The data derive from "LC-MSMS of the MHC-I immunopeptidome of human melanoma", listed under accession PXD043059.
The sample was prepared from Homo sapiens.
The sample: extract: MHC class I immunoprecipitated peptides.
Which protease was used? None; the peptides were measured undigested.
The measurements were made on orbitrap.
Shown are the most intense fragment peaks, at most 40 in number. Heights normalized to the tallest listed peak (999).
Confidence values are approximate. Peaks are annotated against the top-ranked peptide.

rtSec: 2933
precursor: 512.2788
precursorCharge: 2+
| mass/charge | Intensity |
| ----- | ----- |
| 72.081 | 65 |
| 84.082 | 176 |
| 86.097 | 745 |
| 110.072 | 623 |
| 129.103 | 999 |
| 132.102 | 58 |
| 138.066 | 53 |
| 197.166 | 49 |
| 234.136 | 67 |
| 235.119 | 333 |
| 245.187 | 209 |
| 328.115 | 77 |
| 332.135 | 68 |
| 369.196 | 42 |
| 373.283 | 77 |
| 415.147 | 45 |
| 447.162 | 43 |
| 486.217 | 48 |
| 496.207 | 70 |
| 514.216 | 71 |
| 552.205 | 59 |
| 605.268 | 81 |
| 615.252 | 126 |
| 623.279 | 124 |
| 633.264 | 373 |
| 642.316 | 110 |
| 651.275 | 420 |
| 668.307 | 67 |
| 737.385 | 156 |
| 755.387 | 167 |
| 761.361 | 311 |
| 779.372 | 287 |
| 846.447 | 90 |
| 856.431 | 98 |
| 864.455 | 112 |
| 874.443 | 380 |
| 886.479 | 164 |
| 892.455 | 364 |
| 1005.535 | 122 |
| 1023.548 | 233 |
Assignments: 72.08 [imm. V] | 84.08 [imm. K-17] | 86.10 [imm. L/I] | 110.07 [imm. H] | 132.10 [y1] | 235.12 [b2] | 245.19 [y2] | 328.12 [int(PDD)] | 332.14 [b3-18] | 373.28 [y3] | 415.15 [int(PDDS)] | 447.16 [b4-18] | 514.22 [int(PDDSV)] | 552.21 [b5] | 623.28 [a6] | 633.26 [b6-18] | 642.32 [int(PDDSVK)] | 651.28 [b6] | 761.36 [b7-18] | 779.37 [b7] | 864.46 [a8] | 874.44 [b8-18] | 886.48 [y8] | 892.46 [b8] | 1023.55 [precursor]
Potential peptides:
- HPDDSVKIL [99%]
Modifications: none | Chemical formula: C45H74N12O15 | Monoisotopic mass: 1022.5397 Da | Matched intensity: 71% | Source protein: 26S proteasome non-ATPase regulatory subunit 5 (PSMD5, Q16401) | Observed mass: 1022.543 Da | Order not fixed by the main ion series: D3-S5